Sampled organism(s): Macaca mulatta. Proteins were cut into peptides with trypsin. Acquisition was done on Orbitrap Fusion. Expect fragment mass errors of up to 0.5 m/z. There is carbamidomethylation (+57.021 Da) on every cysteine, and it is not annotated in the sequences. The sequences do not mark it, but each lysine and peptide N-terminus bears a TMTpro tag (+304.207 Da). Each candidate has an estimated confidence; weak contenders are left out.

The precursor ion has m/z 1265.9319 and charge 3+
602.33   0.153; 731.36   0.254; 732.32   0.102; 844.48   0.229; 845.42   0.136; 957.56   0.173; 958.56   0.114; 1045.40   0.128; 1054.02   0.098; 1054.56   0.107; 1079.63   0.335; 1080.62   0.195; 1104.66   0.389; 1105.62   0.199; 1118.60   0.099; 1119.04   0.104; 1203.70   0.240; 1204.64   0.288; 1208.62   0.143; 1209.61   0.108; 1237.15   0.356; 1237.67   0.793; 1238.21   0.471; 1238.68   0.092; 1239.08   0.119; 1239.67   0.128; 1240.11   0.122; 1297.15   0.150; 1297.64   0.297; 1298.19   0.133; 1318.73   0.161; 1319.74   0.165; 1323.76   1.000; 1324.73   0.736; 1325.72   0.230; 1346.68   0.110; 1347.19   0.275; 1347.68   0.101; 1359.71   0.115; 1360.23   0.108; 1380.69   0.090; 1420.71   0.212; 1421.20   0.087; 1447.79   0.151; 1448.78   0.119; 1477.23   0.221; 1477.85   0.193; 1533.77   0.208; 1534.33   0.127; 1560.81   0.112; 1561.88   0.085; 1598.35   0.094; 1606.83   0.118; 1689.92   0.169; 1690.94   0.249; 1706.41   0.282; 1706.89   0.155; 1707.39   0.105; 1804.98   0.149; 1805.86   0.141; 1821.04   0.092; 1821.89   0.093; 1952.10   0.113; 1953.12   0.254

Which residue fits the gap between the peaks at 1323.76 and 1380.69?
Gap of 56.93 observed, consistent with residue mass 57.02 for glycine (G).

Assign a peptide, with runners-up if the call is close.
#1 LVCSVTDEDGPETHFDELEDVFLLETDNPR (confidence 0.99)

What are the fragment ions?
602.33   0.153 y5; 731.36   0.254 y6; 732.32   0.102 y6 M+1; 844.48   0.229 y7; 845.42   0.136 y7 M+1; 957.56   0.173 y8; 958.56   0.114 y8 M+1; 1045.40   0.128 y17++ or b16-H2O++; 1054.02   0.098 b16++; 1054.56   0.107 unknown; 1079.63   0.335 b7; 1080.62   0.195 b7 M+1; 1104.66   0.389 y9; 1105.62   0.199 y9 M+1; 1118.60   0.099 b17++; 1119.04   0.104 unknown; 1203.70   0.240 y10; 1204.64   0.288 unknown; 1208.62   0.143 b8 or y20++; 1209.61   0.108 unknown; 1237.15   0.356 y21++; 1237.67   0.793 unknown; 1238.21   0.471 unknown; 1238.68   0.092 unknown; 1239.08   0.119 unknown; 1239.67   0.128 b19++; 1240.11   0.122 unknown; 1297.15   0.150 b20++; 1297.64   0.297 unknown; 1298.19   0.133 unknown; 1318.73   0.161 y11; 1319.74   0.165 y11 M+1; 1323.76   1.000 b9; 1324.73   0.736 b9 M+1; 1325.72   0.230 unknown; 1346.68   0.110 b21++; 1347.19   0.275 unknown; 1347.68   0.101 unknown; 1359.71   0.115 unknown; 1360.23   0.108 unknown; 1380.69   0.090 b10; 1420.71   0.212 unknown; 1421.20   0.087 unknown; 1447.79   0.151 y12; 1448.78   0.119 y12 M+1; 1477.23   0.221 unknown; 1477.85   0.193 b11; 1533.77   0.208 unknown; 1534.33   0.127 unknown; 1560.81   0.112 y13; 1561.88   0.085 y13 M+1; 1598.35   0.094 unknown; 1606.83   0.118 b12; 1689.92   0.169 y14; 1690.94   0.249 unknown; 1706.41   0.282 unknown; 1706.89   0.155 unknown; 1707.39   0.105 unknown; 1804.98   0.149 y15; 1805.86   0.141 y15 M+1; 1821.04   0.092 unknown; 1821.89   0.093 unknown; 1952.10   0.113 y16; 1953.12   0.254 unknown

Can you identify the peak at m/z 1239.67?
m/z 1239.67, ion b19++, the first 19 residues (LVCSVTDEDGPETHFDELE), charge 2+.

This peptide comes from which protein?
Semaphorin-3C (SEMA3C, F7HNG1), residues 288 to 317 (other genes whose proteins hold it: 1).

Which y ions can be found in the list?
y5, y6, y7, y8, y9, y10, y11, y12, y13, y14, y15, y16 and y21.